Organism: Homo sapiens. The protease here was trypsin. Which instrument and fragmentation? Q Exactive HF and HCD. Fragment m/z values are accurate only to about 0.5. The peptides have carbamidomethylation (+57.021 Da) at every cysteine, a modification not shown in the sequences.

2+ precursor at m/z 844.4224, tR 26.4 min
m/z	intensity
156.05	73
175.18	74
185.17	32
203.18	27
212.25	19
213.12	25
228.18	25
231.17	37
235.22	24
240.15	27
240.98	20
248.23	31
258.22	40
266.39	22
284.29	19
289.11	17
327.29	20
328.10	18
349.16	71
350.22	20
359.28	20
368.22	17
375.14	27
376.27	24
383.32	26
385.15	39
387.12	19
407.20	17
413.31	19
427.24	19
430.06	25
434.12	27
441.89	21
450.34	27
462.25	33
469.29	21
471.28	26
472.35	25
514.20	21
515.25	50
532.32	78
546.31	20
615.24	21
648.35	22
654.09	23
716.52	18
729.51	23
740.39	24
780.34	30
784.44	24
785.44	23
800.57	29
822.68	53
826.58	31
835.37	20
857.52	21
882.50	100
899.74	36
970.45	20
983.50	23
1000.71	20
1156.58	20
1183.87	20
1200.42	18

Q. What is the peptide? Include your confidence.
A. TEQESITPGGRPPYR (confident, 99%)

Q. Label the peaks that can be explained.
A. y1 175.18, y4 532.32, y8 899.74, y8^2+ 450.34, y13^2+ 729.51, b2 231.17, b3 359.28, b11 1156.58, b2-18 213.12, b4-17 471.28, a2 203.18, b10-17 or y9-17 983.50, y9 or b10 1000.71, prec-18^2+ 835.37